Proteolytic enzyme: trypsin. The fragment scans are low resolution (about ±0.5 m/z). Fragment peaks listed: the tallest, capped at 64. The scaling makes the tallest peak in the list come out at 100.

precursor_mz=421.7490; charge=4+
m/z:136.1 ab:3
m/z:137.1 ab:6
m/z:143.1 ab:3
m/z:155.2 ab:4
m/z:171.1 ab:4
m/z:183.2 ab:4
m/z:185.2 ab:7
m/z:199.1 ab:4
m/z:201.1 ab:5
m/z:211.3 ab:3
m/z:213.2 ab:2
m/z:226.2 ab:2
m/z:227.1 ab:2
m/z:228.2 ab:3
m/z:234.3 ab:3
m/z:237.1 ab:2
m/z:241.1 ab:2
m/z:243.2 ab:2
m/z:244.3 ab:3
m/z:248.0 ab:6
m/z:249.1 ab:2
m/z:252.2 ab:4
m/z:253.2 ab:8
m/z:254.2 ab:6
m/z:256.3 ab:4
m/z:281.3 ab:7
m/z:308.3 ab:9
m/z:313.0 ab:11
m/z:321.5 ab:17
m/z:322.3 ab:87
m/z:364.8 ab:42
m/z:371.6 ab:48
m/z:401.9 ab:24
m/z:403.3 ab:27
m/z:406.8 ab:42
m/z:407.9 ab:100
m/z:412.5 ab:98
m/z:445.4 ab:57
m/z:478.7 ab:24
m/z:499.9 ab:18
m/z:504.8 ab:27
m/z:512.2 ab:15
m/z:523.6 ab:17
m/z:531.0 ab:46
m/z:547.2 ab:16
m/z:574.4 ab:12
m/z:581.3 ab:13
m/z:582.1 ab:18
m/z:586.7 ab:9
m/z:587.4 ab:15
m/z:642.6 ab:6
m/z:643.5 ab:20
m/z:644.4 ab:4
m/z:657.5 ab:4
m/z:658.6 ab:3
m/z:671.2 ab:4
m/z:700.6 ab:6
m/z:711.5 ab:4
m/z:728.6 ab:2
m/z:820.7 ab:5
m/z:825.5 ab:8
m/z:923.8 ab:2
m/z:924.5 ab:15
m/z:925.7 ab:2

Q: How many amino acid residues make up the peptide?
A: It contains 15 residues.

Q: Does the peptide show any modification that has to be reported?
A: Yes. Modification entry: a heavy SILAC label on K6, a heavy SILAC label on K14 and a heavy SILAC label on K15.

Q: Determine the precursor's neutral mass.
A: In daltons, 1682.967, from (m/z − 1.00728) × 4.

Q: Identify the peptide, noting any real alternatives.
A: EGYLEK[+8.0142]DVVPIAAK[+8.0142]K[+8.0142]
Conf.: firm
Runners-up: none

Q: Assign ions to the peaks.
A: [(136.1, "Y immonium"), (155.2, "y1"), (322.3, "a3 or y6^2"), (364.8, "b6^2"), (371.6, "y7^2"), (407.9, "y11^3"), (478.7, "y9^2"), (512.2, "b9-H2O^2"), (547.2, "y10^2"), (574.4, "b5-H2O"), (643.5, "y6"), (644.4, "y6 iso1"), (825.5, "b7-H2O"), (924.5, "b8-H2O"), (925.7, "b8-H2O iso1")]

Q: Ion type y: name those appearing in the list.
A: y1, y6, y7, y9, y10 and y11.

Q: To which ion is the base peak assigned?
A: What appears at m/z 407.9 is y11^3, namely the last 11 residues (EKDVVPIAAKK), charge 3+.

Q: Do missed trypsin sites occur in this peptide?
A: Zero.

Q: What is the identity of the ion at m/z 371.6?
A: The identity of the m/z 371.6 peak is y7^2: the last 7 residues (VPIAAKK), charge 2+.